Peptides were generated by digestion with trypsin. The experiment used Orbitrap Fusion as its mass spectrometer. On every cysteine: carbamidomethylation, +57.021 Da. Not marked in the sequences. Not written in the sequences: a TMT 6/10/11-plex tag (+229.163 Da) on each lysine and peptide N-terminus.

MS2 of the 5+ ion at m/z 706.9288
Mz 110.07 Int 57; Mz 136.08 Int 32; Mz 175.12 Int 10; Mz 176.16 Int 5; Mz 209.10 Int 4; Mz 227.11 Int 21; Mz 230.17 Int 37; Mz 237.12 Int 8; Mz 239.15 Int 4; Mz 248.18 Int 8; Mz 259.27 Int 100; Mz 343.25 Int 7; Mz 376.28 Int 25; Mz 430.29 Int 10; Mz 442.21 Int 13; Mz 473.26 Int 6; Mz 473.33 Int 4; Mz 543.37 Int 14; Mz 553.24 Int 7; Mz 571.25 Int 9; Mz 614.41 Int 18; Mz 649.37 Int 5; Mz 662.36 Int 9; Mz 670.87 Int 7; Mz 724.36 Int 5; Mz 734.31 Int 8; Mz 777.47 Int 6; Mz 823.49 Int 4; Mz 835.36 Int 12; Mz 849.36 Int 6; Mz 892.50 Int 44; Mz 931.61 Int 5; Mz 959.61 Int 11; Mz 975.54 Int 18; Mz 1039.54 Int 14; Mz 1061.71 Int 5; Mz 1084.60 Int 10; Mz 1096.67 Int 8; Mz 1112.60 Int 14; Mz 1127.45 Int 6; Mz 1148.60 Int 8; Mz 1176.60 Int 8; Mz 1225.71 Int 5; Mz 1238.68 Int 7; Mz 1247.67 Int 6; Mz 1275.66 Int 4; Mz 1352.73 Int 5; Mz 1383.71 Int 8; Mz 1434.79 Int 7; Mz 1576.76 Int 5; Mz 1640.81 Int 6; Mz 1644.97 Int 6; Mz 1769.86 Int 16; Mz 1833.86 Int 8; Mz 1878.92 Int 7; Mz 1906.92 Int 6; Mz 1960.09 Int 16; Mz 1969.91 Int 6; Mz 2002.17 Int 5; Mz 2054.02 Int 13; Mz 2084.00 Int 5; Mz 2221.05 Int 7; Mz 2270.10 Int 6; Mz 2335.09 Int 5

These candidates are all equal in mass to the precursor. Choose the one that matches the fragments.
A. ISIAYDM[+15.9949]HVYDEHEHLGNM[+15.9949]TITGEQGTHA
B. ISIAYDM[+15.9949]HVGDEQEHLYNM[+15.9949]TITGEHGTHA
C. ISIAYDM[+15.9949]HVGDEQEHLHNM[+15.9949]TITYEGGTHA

C, namely ISIAYDM[+15.9949]HVGDEQEHLHNM[+15.9949]TITYEGGTHA. Matches among the b and y ions: 10 for A, 14 for B and 20 for C.

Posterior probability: 99%
Peaks accounted for: 227.11: y2 | 442.21: y5 | 571.25: y6 | 734.31: y7 | 835.36: y8 | 343.25: b1 | 430.29: b2 | 543.37: b3 | 614.41: b4 | 777.47: b5 | 892.50: b6 | 1039.54: b7 | 1176.60: b8 | 1275.66: b9 | 724.36: b11^2+ | 1576.76: b12 | 1833.86: b14 | 2084.00: b16 | 2221.05: b17 | 2335.09: b18 | 209.10: y2-H2O | 553.24: y6-H2O | 975.54: b7-CH4SO | 1112.60: b8-CH4SO | 1383.71: b11-CH4SO | 1640.81: b13-CH4SO | 1769.86: b14-CH4SO | 1906.92: b15-CH4SO | 1148.60: a8 | 1247.67: a9 | 110.07: immonium H | 136.08: immonium Y | 230.17: tag ion